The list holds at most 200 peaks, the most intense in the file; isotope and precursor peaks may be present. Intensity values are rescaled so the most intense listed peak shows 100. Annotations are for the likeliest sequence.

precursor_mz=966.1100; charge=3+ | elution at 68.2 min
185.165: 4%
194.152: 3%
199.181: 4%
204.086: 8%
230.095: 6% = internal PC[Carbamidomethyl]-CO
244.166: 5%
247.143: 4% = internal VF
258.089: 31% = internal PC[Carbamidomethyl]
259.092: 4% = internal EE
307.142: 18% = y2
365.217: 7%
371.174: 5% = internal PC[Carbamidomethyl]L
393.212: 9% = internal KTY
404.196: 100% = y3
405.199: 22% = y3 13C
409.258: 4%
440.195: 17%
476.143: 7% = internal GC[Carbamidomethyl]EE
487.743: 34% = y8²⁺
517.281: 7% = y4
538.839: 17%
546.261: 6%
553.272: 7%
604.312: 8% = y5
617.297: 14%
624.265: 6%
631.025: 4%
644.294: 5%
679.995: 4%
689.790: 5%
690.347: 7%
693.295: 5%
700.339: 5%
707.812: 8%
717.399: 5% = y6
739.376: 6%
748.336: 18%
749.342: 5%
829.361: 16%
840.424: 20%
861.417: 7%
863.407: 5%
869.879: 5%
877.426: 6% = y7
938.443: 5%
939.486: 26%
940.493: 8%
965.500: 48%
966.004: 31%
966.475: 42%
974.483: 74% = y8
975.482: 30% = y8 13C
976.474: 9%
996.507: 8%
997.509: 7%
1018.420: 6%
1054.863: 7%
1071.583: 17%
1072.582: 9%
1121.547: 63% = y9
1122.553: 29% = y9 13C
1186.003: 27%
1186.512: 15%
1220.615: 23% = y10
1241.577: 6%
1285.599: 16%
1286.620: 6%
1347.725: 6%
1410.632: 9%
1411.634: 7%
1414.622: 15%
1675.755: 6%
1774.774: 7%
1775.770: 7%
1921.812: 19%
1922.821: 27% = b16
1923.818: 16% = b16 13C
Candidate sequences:
* [Acetyl]-GFTKTYTVGC[Carbamidomethyl]EEC[Carbamidomethyl]TVFPC[Carbamidomethyl]LSIPC[Carbamidomethyl]K | 0.90
Mods: acetylation on the N-terminus, carbamidomethylation on C10, carbamidomethylation on C13, carbamidomethylation on C18 and carbamidomethylation on C23
Molecular formula: C126H194N30O40S4
Calculated mass: 2895.2951 Da
Intensity explained: 47%
Protein match: Metalloproteinase inhibitor 1 (TIMP1, P01033)
Location: 138-161
Precursor neutral mass: 2895.308 Da
Residues whose order the peaks leave open: G1-T14, C23-K24

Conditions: organism=Homo sapiens. Recorded for this sample: material: exosomes (extracellular vesicles) from AML blasts; clinical group: acute myeloid leukemia; method: LC-MS/MS, Q Exactive. Cleavage enzyme: trypsin. Frag. method: HCD.